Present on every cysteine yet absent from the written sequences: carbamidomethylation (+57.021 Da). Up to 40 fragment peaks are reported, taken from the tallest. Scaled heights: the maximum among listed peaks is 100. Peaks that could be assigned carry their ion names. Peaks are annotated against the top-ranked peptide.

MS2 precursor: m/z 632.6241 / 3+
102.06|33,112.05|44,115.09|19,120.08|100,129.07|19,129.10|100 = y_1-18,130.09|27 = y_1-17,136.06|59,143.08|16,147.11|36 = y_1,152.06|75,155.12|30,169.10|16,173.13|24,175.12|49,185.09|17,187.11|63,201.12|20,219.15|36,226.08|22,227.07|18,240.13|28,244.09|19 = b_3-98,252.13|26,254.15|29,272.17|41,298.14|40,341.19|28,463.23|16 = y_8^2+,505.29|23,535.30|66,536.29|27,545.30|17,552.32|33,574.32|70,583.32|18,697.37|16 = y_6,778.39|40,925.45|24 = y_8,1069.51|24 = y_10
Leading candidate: S[Phospho]SSLATTVGSPMHQDGLK
Est. probability: 0.30
Lower-ranked matches: SS[Phospho]SLATTVGSPMHQDGLK, probability 0.20; SSS[Phospho]LATTVGSPMHQDGLK, probability 0.20; SSSLAT[Phospho]TVGSPMHQDGLK, probability 0.05
Positional isomers that this scan does not fully resolve.
Organism: Neurospora crassa
Neutral mass: 1894.850 Da

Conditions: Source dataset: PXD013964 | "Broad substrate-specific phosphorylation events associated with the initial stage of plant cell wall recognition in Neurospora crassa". The material is from Neurospora crassa. The sample: strain: FGSC 2489; genotype: wild type; medium: Vogel's salts, pre-grown on 2% sucrose; treatment: D-glucose; dose: 2 mM; time: 2 minute; extract: IMAC phosphopeptide enrichment. Digestion of the proteins employed trypsin. Instrument for these spectra: Q Exactive.